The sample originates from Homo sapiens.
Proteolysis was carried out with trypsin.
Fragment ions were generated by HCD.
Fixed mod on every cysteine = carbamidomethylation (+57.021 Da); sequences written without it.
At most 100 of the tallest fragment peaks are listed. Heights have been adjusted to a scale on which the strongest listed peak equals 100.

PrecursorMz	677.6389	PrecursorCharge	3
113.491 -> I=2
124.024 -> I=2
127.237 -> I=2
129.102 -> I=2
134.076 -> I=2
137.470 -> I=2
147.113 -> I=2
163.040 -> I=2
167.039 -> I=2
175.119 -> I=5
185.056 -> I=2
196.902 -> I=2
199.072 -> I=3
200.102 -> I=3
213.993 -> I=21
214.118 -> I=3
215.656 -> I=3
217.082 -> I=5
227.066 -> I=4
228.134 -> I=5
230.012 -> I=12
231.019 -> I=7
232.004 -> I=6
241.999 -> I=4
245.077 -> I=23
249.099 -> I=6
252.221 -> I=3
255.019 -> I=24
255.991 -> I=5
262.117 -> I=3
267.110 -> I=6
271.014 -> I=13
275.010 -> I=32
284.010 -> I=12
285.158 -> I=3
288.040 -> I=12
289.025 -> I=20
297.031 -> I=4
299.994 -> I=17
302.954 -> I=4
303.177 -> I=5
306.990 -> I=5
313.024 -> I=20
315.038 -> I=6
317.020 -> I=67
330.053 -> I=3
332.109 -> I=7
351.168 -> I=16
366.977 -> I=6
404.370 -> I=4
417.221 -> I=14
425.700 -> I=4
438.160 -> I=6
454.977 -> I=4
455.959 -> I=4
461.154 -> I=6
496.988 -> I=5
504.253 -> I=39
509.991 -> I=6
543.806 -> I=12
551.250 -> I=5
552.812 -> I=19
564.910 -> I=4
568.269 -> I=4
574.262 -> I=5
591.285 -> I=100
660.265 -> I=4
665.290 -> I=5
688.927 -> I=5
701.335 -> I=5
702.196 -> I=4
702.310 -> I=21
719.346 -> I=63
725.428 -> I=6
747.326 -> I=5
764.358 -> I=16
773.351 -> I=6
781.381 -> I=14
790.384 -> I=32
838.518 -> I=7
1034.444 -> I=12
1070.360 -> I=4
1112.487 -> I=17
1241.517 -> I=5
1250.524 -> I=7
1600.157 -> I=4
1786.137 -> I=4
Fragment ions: 175.119 = y1, 199.072 = int. SE-H2O, 200.102 = int. AQ, 214.118 = int. NV, 217.082 = int. SE, 227.066 = int. ED-H2O, 228.134 = b2, 245.077 = int. ED, 285.158 = b3, 303.177 = y2, 332.109 = int. SED, 351.168 = y6-H2O^2, 417.221 = y3, 461.154 = int. SEDE, 504.253 = y4, 551.250 = b6-NH3, 568.269 = b6, 574.262 = y5-NH3, 591.285 = y5, 665.290 = b7-NH3, 701.335 = y6-H2O, 702.310 = y6-NH3, 719.346 = y6, 764.358 = b8-NH3, 773.351 = y7-NH3, 781.381 = b8, 790.384 = y7, 1034.444 = y9, 1112.487 = b11, 1241.517 = b12, 1250.524 = y11
Plausible peptides:
#1 LNGPGENVSEDEAQSSNQR: very high
Modifications: none
Formula: C79H127N27O36
Calculated mass: 2029.8937 Da
Bond coverage: 13 of 18
Protein: La-related protein 1B (LARP1B, Q659C4)
Position in protein: 52-70
Protein's organism: Homo sapiens
Observed mass: 2029.895 Da
Order not fixed by the main ion series: L1-N2, P4-E6, N7-V8, S9-E10